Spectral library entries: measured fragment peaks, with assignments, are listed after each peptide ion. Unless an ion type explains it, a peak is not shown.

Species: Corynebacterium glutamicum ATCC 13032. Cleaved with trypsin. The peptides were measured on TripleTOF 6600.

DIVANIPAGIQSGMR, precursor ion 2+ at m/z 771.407
104.054 4 M immonium
158.092 4 y(1)-NH3+
171.114 9 int. VA
175.117 5 y(1)+
201.124 32 a(2)+
229.120 39 b(2)+
285.159 6 int. VAN
310.177 4 b(3)-H2O+
328.186 17 b(3)+
339.207 4 int. IPAG
396.223 5 int. ANIP
399.220 6 b(4)+
450.233 9 y(9)-NH3++
578.274 6 y(5)+
748.384 9 y(7)+
819.421 8 y(8)+
899.444 12 y(9)-NH3+
916.469 100 y(9)+
1029.569 6 y(10)+
1125.570 3 y(11)-H2O+
1143.598 8 y(11)+
1197.590 4 y(12)-NH3+
Probability correct: 0.99

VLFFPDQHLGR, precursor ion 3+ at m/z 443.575
110.072 6 H immonium
120.081 100 F immonium
175.119 14 y(1)+
185.166 22 a(2)+
213.086 9 int. PD
213.164 5 b(2)+
232.143 8 y(2)+
345.224 19 y(3)+
363.189 3 y(6)++
411.721 4 y(7)++
482.283 16 y(4)+
494.239 9 int. DQHL
593.310 13 y(5)-NH3+
610.344 34 y(5)+
725.363 23 y(6)+
822.421 40 y(7)+
Probability correct: 0.99

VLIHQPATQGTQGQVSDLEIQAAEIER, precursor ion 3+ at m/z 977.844
110.072 40 H immonium
175.120 29 y(1)+
185.164 23 a(2)+
213.163 30 b(2)+
230.114 17 int. TQ
242.149 14 int. IQ
243.133 17 int. LE
266.125 47 int. HQ
287.138 19 y(2)-NH3+
304.162 16 y(2)+
316.152 14 int. SDL
358.161 13 int. DLE
379.211 15 int. IHQ
417.245 32 y(3)+
435.311 16 a(4)+
445.195 15 int. SDLE
463.302 34 b(4)+
471.247 12 int. DLEI
492.292 24 int. LIHQ
546.286 27 y(4)+
563.366 12 a(5)+
591.358 100 b(5)+
617.327 51 y(5)+
688.358 55 y(6)+
799.399 29 y(7)-NH3+
816.424 73 y(7)+
842.479 11 b(8)-H2O+
860.513 18 b(8)+
869.429 13 y(24)+++
929.510 85 y(8)+
970.550 15 b(9)-H2O+
1045.579 12 b(10)+
1058.553 59 y(9)+
1128.611 12 b(11)-H2O+
1171.630 83 y(10)+
1286.684 30 y(11)+
1373.682 93 y(12)+
1472.751 41 y(13)+
1657.847 29 y(15)+
Probability correct: 0.99

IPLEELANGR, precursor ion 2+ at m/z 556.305
175.119 28 y(1)+
183.150 68 a(2)+
417.220 32 y(4)+
530.303 47 y(5)+
641.338 24 y(6)-H2O+
659.346 77 y(6)+
770.376 64 y(7)-H2O+
788.383 100 y(7)+
901.471 96 y(8)+
Probability correct: 0.90

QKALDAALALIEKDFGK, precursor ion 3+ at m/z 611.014
120.080 24 b(2)-H2O++
129.103 100 y(1)-H2O+
147.114 17 y(1)+
204.134 40 y(2)+
239.151 25 b(2)-H2O+
240.135 71 b(2)-NH3+
300.155 25 int. ALD
351.203 52 y(3)+
371.190 20 int. ALDA
424.252 16 b(4)-NH3+
466.229 76 y(4)+
539.292 16 b(5)-NH3+
576.310 17 y(5)-H2O+
594.326 58 y(5)+
609.333 20 b(6)-H2O+
680.378 20 b(7)-H2O+
705.357 24 y(6)-H2O+
723.358 43 y(6)+
818.440 14 y(7)-H2O+
864.492 23 b(9)-H2O+
949.533 27 y(8)+
1020.554 18 y(9)+
Probability correct: 0.99